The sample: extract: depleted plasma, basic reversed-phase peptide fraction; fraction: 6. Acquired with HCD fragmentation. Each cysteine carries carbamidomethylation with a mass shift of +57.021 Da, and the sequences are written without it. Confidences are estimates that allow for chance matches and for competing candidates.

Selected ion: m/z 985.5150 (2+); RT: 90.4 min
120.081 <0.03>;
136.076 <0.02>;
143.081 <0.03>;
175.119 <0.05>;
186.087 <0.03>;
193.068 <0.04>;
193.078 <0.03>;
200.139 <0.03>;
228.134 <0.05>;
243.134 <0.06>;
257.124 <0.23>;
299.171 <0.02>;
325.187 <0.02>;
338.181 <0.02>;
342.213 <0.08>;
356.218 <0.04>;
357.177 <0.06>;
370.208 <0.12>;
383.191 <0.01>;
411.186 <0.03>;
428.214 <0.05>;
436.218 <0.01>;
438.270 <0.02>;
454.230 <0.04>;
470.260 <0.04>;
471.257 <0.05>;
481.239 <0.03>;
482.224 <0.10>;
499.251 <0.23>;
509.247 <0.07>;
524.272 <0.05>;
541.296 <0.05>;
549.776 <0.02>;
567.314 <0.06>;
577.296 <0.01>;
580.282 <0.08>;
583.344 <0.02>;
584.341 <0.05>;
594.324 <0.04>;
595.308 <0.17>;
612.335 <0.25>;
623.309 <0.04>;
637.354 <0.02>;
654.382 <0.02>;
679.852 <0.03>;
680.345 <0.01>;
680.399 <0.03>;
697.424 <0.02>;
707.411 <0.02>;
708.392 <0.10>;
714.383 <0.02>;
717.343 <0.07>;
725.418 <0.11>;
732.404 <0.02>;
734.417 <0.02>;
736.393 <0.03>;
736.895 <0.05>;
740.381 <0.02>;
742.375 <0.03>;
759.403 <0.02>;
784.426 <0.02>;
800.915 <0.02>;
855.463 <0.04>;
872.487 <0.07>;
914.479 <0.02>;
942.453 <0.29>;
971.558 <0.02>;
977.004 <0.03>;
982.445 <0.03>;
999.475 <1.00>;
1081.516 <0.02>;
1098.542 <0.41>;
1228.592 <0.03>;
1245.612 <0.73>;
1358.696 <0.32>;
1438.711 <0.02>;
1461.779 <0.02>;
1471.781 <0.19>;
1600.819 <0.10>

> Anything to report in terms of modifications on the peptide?
Nope.

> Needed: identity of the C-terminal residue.
Arginine, written R.

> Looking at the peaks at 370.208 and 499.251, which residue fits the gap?
A residue mass of 129.043, that of glutamate (E), matches the observed gap of 129.043.

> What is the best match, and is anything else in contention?
AANLELIFVGPQHAGNYR
Match confidence: almost certain, 99%

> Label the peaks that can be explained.
immonium F = 120.081, immonium Y = 136.076, b2 = 143.081, y1 = 175.119, internal-AN = 186.087, internal-NL-CO = 200.139, internal-NL = 228.134, internal-LE = 243.134, b3 = 257.124, internal-ANL = 299.171, y2 = 338.181, a4 = 342.213, internal-LEL = 356.218, internal-NLE = 357.177, b4 = 370.208, internal-ANLE = 428.214, internal-NLEL = 470.260, a5 = 471.257, b5-H2O = 481.239, b5-NH3 = 482.224, b5 = 499.251, y4 = 509.247, y10^2 = 549.776, y5 = 580.282, a6 = 584.341, b6-H2O = 594.324, b6-NH3 = 595.308, b6 = 612.335, y11^2 = 623.309, y12^2 = 679.852, a7 = 697.424, b7-H2O = 707.411, b7-NH3 = 708.392, y6 = 717.343, b7 = 725.418, y13^2 = 736.393, y13^2 iso1 = 736.895, y14^2 = 800.915, b8-NH3 = 855.463, b8 = 872.487, y16^2 = 914.479, y8 = 942.453, b9 = 971.558, p-NH3^2 = 977.004, y9-NH3 = 982.445, y9 = 999.475, y10-NH3 = 1081.516, y10 = 1098.542, y11-NH3 = 1228.592, y11 = 1245.612, y12 = 1358.696, b14 = 1461.779, y13 = 1471.781, y14 = 1600.819

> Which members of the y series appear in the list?
y1, y2, y4, y5, y6, y8, y9, y10, y11, y12, y13, y14 and y16.

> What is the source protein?
Alpha-1B-glycoprotein (A1BG, P04217), residues 452 to 469.